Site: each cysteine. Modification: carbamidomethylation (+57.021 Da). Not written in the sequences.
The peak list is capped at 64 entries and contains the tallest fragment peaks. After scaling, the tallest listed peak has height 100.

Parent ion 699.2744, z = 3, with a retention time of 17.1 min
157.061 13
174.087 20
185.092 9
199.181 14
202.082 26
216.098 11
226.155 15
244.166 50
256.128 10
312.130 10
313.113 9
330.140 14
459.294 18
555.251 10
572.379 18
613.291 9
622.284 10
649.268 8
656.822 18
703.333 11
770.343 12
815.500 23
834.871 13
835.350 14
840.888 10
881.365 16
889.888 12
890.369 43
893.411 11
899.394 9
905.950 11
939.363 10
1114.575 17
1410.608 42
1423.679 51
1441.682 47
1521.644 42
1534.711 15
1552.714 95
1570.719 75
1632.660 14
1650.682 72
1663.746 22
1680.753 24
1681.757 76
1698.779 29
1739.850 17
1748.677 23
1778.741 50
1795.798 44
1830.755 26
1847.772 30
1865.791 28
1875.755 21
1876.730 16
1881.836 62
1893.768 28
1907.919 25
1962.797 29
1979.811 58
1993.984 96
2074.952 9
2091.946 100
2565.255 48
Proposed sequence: NSQEES[+79.9663]EDS[+79.9663]DDKLSKPK
Match probability: 99%
Close rivals: none in contention
Mods: phosphorylation on S6 and phosphorylation on S9; Molecular formula: C77H128N22O42P2; Error: -0.9 ppm; Bond coverage: 6 of 16; Order taken from the database: N1-S2, E4-D10, D11-K12, S14-K15, P16-K17
Peak identities: 244.166 -> y2, 459.294 -> y4, 572.379 -> y5, 815.500 -> y7, 202.082 -> b2, 330.140 -> b3, 226.155 -> y2-H2O, 1114.575 -> y10-H3PO4, 1410.608 -> y12-H3PO4, 1748.677 -> y14-H2O, 1876.730 -> y15-H2O, 939.363 -> y15-NH3^2, 312.130 -> b3-H2O, 313.113 -> b3-NH3, 174.087 -> a2

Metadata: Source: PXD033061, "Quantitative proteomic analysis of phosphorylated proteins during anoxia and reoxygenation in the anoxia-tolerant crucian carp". organism=Carassius carassius. Recorded for this sample: material: brain; extract: phosphopeptides (TiO2 enrichment). The digestion used trypsin. The instrument in this experiment was Q Exactive.